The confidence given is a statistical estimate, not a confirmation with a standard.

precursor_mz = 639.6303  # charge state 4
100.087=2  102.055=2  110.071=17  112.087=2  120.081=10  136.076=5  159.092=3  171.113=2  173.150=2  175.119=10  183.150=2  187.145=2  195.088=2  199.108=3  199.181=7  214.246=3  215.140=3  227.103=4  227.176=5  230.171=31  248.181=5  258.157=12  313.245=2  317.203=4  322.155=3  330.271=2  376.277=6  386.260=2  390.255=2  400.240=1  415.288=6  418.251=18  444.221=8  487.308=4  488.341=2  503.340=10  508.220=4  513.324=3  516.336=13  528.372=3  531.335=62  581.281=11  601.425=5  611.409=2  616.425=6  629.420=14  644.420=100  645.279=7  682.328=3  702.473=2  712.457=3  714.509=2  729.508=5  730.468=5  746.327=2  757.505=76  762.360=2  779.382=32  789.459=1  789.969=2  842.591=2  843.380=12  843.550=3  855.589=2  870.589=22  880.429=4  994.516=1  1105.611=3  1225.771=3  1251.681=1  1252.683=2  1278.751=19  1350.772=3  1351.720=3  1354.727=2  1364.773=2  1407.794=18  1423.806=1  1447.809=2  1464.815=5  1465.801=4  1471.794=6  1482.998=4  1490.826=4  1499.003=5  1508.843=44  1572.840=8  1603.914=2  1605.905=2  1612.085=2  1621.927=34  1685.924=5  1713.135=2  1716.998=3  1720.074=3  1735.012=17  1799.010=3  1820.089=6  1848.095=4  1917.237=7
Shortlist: {"(tmt)-STLLLLLTGK(tmt)LTPTHGEM(ox)R": "secure"}
Modifications: a TMT 6/10/11-plex tag on the N-terminus, a TMT 6/10/11-plex tag on K10 and oxidation on M18
Molecular formula: C108[13C]8H201N27[15N]2O32S
Calculated mass: 2554.4922 Da
Precursor error: -0.1 ppm
Organism: Homo sapiens
Fragment annotation: imm. E (102.055); imm. H (110.071); imm. R-NH3 (112.087); int(TP-CO) (171.113); y1 (175.119); int(TL-CO) (187.145); int(HG) (195.088); int(TP) (199.108); int(LL-CO) (199.181); int(TL) (215.140); int(LL) (227.176); whole tag (230.171); y2-CH4SO (258.157); b1 (317.203); y2 (322.155); a2 (390.255); b2-H2O (400.240); int(GK(tmt)) (415.288); b2 (418.251); y4-CH4SO (444.221); a3 (503.340); y4 (508.220); b3-H2O (513.324); int(TGK(tmt)) (516.336); int(GK(tmt)L) (528.372); b3 (531.335); y5-CH4SO (581.281); a4 (616.425); int(LTGK(tmt)) (629.420); b4 (644.420); y5 (645.279); y6-CH4SO (682.328); a5 (729.508); y6 (746.327); b5 (757.505); y7-CH4SO (779.382); a6 (842.591); y7 (843.380); b6 (870.589); y8-CH4SO (880.429); y10-CH4SO (1350.772); y11-CH4SO (1407.794); y11 (1471.794); b10 (1499.003); y12-CH4SO (1508.843); y12 (1572.840); b11 (1612.085); y13-CH4SO (1621.927); y13 (1685.924); b12 (1713.135); y14-CH4SO (1735.012); y14 (1799.010); y15-CH4SO (1848.095)

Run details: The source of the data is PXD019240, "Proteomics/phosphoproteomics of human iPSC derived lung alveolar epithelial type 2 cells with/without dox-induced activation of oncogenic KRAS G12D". Species: Homo sapiens. The sample: strain: iPSC line with NKX2-1 GFP and SFTPC tdTomato reporters; material: iPSC-derived alveolar epithelial type 2 cells; genotype: doxycycline-inducible KRAS G12D in AAVS1; extract: whole proteome; tmt mix: doxycycline vs vehicle. The proteins underwent trypsin digestion. The instrument was Q Exactive HF-X. Peaks come from MaxQuant's processed lists, in which most multiply charged fragments are given as 1+.